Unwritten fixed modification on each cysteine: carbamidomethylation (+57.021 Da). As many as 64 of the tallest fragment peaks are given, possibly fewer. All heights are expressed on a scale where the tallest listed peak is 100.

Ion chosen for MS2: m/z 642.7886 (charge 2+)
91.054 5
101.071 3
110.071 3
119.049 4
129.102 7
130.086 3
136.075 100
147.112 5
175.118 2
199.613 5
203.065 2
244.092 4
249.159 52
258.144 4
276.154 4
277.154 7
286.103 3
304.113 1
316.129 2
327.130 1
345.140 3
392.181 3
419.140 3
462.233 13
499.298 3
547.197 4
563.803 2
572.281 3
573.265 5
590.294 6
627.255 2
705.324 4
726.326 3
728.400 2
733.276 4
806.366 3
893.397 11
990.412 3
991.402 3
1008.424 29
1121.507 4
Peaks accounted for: 147.112 (y1 +K) | 276.154 (y2 +E) | 462.233 (y3 +W) | 590.294 (y4 +Q) | 705.324 (y5 +D) | 806.366 (y6 +T) | 893.397 (y7 +S) | 1008.424 (y8 +D) | 1121.507 (y9 +L) | 277.154 (b2 +YL) | 392.181 (b3 +D) | 129.102 (y1-H2O) | 130.086 (y1-NH3) | 258.144 (y2-H2O) | 572.281 (y4-H2O) | 573.265 (y4-NH3) | 990.412 (y8-H2O) | 249.159 (a2) | 203.065 (int DS) | 244.092 (int DQ) | 286.103 (int DST-H2O) | 304.113 (int DST) | 316.129 (int WE) | 327.130 (int TDQ-H2O) | 345.140 (int TDQ) | 419.140 (int DSTD) | 101.071 (imm(Q)) | 136.075 (imm(Y))
Best hit: YLDSTDQWEK
How sure: confident
Modified residues: none
Chemical formula: C57H81N13O21
Monoisotopic mass: 1283.5670 Da
Mass error: -3.4 ppm
Intensity explained: 87%
Cleavages seen: 9 of 9
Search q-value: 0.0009
Precursor neutral mass: 1283.563 Da
Termini: one end was not made by the enzyme
Stretches of unproven order: none

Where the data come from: The sample under study is from Bos taurus. Conditions of this sample: strain: TBL20 (BL20 infected with Theileria annulata Hissar); material: extracellular vesicles from culture supernatant; treatment: Theileria annulata infection; time: 12 hours conditioning; medium: RPMI with 20% EV-depleted fetal calf serum; extract: ultracentrifugation EV pellet, tryptic digest. The digesting enzyme was trypsin. The mass spectrometer was Q Exactive.